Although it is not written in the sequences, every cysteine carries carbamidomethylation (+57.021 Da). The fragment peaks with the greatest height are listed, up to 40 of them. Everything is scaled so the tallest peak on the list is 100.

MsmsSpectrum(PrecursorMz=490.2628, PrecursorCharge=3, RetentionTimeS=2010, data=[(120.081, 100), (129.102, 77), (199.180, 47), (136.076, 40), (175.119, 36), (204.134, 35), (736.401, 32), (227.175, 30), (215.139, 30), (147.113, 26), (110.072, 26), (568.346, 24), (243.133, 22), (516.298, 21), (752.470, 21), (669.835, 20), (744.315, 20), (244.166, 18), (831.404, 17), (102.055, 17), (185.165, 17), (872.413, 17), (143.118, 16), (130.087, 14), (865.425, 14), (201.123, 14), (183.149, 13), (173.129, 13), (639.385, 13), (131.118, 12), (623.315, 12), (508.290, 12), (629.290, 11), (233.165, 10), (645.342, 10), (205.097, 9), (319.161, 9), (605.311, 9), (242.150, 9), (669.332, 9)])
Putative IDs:
* IQELLKDYFDGK (prob. 99%)
PTMs: none | Formula: C68H105N15O21 | Error: +3.8 ppm | Matched intensity: 46% | Cleavages seen: 7 of 11 | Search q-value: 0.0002 | Residues the ladder does not order: I1-Q2, E3-L5, Y8-F9
Peak identities: 102.055: imm(E); 120.081: imm(F); 129.102: y1-H2O; 130.087: y1-NH3; 136.076: imm(Y); 147.113: y1; 204.134: y2; 242.150: b2; 319.161: y3; 605.311: y10-H2O++; 629.290: y5; 669.332: y11-H2O++; 669.835: y11-NH3++; 744.315: y6; 872.413: y7

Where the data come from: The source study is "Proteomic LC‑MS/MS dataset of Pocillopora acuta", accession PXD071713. The analysed material came from Pocillopora acuta. Sample conditions: material: whole larvae (pool of 10); time: stage 4 settler. Enzymatic digestion was performed using trypsin. Spectra were acquired by HCD fragmentation; the instrument was Q Exactive HF.